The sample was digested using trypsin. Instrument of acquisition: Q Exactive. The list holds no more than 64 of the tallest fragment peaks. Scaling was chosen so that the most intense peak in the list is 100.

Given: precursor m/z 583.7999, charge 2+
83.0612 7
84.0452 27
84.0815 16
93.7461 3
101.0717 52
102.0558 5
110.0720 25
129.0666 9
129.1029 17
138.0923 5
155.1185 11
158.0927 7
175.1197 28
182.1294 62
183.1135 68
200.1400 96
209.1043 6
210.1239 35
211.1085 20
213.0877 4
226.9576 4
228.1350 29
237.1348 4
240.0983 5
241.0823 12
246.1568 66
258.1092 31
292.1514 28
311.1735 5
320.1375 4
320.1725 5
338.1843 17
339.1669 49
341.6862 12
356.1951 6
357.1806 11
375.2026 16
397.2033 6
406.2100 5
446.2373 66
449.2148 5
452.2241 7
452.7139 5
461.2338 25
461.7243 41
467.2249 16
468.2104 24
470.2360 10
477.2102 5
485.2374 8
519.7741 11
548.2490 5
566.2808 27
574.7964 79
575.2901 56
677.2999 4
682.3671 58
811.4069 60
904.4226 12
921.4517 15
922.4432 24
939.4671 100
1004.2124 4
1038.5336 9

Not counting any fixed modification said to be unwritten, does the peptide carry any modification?
Modifications to report: none.

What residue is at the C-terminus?
Arginine, symbol R.

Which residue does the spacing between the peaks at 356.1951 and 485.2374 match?
A gap of 129.0423 fits glutamate (E), residue mass 129.0426.

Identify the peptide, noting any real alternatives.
{"QVQEVHAEAR": "99%"}

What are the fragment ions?
ion	m/z
imm(E-H2O)	84.0452
a1	101.0717
imm(E)	102.0558
imm(H)	110.0720
y1-NH3	158.0927
y1	175.1197
a2	200.1400
internal-HA	209.1043
b2-H2O	210.1239
b2-NH3	211.1085
b2	228.1350
internal-VH	237.1348
internal-QE-H2O	240.0983
y2	246.1568
internal-QE	258.1092
y5^2	292.1514
b3-H2O	338.1843
b3-NH3	339.1669
y6^2	341.6862
b3	356.1951
internal-VQE	357.1806
y3	375.2026
y7-H2O^2	397.2033
y7^2	406.2100
y4	446.2373
b8-H2O^2	452.2241
b8-NH3^2	452.7139
b8^2	461.2338
y8-NH3^2	461.7243
b4-H2O	467.2249
b4-NH3	468.2104
y8^2	470.2360
b4	485.2374
y9^2	519.7741
precursor-H2O^2	574.7964
precursor-NH3^2	575.2901
y6	682.3671
y7	811.4069
b8-NH3	904.4226
b8	921.4517
y8-NH3	922.4432
y8	939.4671
y9	1038.5336

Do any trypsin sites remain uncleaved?
No missed cleavages.

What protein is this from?
Uncharacterized protein (MDCFG202_LOCUS142915, A0A2H3FLR0, Gibberella zeae), residues 202 to 211 (other genes whose proteins hold it: 1).

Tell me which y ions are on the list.
y1, y2, y3, y4, y5, y6, y7, y8 and y9.